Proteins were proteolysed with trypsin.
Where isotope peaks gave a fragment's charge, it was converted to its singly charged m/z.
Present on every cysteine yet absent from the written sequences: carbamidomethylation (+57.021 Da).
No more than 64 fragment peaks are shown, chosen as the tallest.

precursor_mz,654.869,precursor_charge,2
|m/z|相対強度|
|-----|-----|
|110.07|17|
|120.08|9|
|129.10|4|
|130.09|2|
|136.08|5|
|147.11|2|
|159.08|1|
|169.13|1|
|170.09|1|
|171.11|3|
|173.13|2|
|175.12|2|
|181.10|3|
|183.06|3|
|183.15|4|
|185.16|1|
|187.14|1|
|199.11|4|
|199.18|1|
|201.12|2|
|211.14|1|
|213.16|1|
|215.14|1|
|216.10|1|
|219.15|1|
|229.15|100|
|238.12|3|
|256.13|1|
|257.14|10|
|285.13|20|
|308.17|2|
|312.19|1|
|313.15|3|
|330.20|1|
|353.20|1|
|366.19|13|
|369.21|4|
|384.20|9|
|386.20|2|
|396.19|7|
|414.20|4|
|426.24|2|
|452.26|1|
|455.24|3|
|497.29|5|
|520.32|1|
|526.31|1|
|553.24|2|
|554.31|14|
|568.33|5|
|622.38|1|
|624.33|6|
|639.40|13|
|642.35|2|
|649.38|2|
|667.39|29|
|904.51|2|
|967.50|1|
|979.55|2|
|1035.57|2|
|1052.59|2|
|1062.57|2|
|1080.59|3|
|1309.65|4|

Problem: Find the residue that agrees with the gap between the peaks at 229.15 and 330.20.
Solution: The separation is 101.05, consistent with threonine (T) at residue mass 101.05.

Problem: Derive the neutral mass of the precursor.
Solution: 1307.723 Da, from (m/z − 1.00728) × 2.

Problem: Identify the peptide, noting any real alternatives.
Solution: HFVLGLPTGGTPL (confidence 0.99)

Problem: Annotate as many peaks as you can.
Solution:
* 110.07 = imm H
* 120.08 = imm F
* 159.08 = TG internal
* 171.11 = LG internal
* 181.10 = PT-H2O internal
* 185.16 = VL-CO internal
* 199.11 = PT internal
* 211.14 = y2-H2O
* 213.16 = VL internal
* 216.10 = TGG internal
* 229.15 = y2
* 238.12 = PTG-H2O internal
* 256.13 = PTG internal
* 257.14 = a2
* 285.13 = b2
* 312.19 = y3-H2O
* 313.15 = PTGG internal
* 330.20 = y3
* 366.19 = b3-H2O
* 369.21 = y4-H2O
* 384.20 = b3
* 414.20 = PTGGT internal
* 426.24 = y5-H2O
* 497.29 = b4
* 526.31 = a5
* 554.31 = b5
* 624.33 = y7-H2O
* 639.40 = a6
* 642.35 = y7
* 649.38 = b6-H2O
* 667.39 = b6
* 904.51 = b9-H2O
* 1052.59 = a11
* 1062.57 = b11-H2O
* 1080.59 = b11

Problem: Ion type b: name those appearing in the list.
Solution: b2, b3, b4, b5, b6 and b11.

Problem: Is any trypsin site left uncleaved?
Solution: None present.

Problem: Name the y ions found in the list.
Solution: y2, y3 and y7.

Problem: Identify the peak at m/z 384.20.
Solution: It is b3 at m/z 384.20: the first 3 residues (HFV), charge 1+.